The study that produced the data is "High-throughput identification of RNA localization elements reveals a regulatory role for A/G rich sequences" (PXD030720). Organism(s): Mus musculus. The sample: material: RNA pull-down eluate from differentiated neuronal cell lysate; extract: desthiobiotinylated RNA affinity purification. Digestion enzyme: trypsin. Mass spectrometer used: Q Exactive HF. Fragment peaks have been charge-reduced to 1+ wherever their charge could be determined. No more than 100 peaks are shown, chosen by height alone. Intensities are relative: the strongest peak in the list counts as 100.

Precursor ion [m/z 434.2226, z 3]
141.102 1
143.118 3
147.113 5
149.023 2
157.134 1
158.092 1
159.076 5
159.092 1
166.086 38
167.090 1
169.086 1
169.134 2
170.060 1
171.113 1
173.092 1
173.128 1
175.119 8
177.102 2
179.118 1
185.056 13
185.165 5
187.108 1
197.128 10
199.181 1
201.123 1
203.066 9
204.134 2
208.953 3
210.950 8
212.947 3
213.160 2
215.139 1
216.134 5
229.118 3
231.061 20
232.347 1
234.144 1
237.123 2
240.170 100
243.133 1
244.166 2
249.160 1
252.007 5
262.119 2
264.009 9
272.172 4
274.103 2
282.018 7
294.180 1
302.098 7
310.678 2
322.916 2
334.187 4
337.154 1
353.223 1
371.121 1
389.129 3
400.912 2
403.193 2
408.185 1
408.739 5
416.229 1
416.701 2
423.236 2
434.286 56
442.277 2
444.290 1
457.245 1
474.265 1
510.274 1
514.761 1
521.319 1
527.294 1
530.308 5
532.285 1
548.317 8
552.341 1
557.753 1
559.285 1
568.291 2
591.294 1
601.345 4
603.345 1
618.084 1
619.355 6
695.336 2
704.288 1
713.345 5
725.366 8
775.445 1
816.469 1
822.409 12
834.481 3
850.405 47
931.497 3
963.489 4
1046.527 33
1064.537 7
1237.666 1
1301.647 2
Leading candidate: DDASKPVHLTAF, 99%
PTMs: none
Theoretical neutral mass: 1299.6459 Da
Mass error: +0.0 ppm
Matched intensity: 39%
Bonds covered: 8 of 11
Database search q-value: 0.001
Protein: Large ribosomal subunit protein uL3 (Rpl3, P27659)
Protein's organism: Mus musculus
Peptide ends: one end was not made by the enzyme
Order not shown by the fragments: K5-V7
Interpreted peaks:
166.086,y1
167.090,y1 13C
203.066,a2
231.061,b2
237.123,y2
274.103,a3
302.098,b3
334.187,internal-PVH
371.121,b4-H2O
389.129,b4
416.701,b8-H2O++
423.236,internal-HLTA
527.294,y10-NH3++
548.317,internal-PVHLT
559.285,b11-H2O++
568.291,b11++
619.355,internal-PVHLTA
695.336,b7-H2O
713.345,b7
822.409,a8
850.405,b8
963.489,b9
1046.527,b10-H2O
1064.537,b10